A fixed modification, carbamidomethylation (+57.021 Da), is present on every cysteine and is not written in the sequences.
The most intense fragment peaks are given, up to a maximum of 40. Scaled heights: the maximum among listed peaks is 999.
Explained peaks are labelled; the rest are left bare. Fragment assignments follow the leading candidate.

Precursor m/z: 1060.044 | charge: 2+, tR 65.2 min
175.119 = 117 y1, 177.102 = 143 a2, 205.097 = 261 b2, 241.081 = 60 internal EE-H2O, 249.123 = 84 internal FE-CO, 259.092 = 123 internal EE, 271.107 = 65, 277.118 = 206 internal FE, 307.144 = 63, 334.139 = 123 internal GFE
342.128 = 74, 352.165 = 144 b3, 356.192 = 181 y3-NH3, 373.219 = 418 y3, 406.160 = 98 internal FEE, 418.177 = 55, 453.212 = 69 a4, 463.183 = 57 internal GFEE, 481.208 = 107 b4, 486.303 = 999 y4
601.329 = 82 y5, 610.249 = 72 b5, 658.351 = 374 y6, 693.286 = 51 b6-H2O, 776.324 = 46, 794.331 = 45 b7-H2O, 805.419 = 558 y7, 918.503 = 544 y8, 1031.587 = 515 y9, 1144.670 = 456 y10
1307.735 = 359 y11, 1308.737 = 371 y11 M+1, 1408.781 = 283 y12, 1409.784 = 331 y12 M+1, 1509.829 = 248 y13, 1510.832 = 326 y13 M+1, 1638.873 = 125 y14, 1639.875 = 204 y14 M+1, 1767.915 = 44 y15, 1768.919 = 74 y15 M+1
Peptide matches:
1. FGFEETTYLLLFGDLPTR, probability 99%
Monoisotopic mass: 2118.0674 Da
Explained intensity: 96%
Cleavages seen: 15 of 17
From protein: Citrate synthase (Cthe_3027, A3DJU4)
Residues: 96-113
Species: Acetivibrio thermocellus
Residues the ladder does not order: F1-G2, P16-T17

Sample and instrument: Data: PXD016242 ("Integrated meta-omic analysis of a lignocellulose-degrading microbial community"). Recorded for this sample: organism: SEM1b microbial consortium (Ruminiclostridium thermocellum, Coprothermobacter proteolyticus, Methanothermobacter thermautotrophicus and others); material: cells from culture; medium: spruce cellulose medium; time: 18 h. Proteolysis: trypsin. The fragmentation method was HCD, and the measurements were made on Q Exactive.